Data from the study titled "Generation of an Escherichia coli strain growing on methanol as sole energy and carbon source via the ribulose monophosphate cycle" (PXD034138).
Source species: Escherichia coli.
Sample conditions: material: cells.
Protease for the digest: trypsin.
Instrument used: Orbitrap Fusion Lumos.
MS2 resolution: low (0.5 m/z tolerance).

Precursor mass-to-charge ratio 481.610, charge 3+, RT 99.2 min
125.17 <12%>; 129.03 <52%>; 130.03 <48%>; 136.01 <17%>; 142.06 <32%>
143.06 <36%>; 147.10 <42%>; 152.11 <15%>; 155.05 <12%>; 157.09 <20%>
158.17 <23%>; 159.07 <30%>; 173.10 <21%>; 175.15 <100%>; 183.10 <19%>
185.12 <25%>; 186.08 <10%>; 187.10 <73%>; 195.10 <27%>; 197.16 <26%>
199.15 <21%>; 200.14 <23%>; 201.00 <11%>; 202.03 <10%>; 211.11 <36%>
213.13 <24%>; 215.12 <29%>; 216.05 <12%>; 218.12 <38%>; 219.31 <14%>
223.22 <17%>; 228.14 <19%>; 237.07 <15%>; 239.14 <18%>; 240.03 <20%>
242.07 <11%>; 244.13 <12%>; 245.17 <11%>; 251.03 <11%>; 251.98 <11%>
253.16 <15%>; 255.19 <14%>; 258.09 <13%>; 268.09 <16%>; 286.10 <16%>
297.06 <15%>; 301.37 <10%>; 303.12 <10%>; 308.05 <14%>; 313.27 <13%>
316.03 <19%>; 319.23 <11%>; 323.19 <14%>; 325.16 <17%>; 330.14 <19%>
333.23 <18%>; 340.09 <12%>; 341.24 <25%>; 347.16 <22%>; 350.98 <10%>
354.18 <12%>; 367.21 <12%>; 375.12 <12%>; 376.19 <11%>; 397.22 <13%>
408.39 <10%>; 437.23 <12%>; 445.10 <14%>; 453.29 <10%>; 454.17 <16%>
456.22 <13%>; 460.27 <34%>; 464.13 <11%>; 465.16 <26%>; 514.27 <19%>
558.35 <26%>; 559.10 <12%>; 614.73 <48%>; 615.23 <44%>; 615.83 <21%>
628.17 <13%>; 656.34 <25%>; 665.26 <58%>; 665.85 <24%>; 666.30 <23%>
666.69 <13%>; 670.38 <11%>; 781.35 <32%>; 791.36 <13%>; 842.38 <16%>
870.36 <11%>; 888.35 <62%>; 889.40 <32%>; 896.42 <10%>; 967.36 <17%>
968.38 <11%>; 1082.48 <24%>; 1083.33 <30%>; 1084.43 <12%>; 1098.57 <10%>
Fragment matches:
m/z 175.15: y(1)
m/z 187.10: a(2)
m/z 197.16: b(2)-18
m/z 215.12: b(2)
m/z 347.16: y(3)
m/z 460.27: y(4)
m/z 558.35: y(10)^2
m/z 614.73: y(11)^2
m/z 665.26: y(12)^2
m/z 791.36: y(7)
m/z 888.35: y(8)
m/z 889.40: y(8) 13C
Putative peptide: LTIARPSMLLGDR [0.99]
Chemical formula: C62H111N19O18S
Calculated monoisotopic mass: 1441.8075 Da
Explained intensity: 25%
Bond coverage: 8 of 12
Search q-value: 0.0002
Protein's organism: Escherichia coli
Measured neutral mass: 1441.808 Da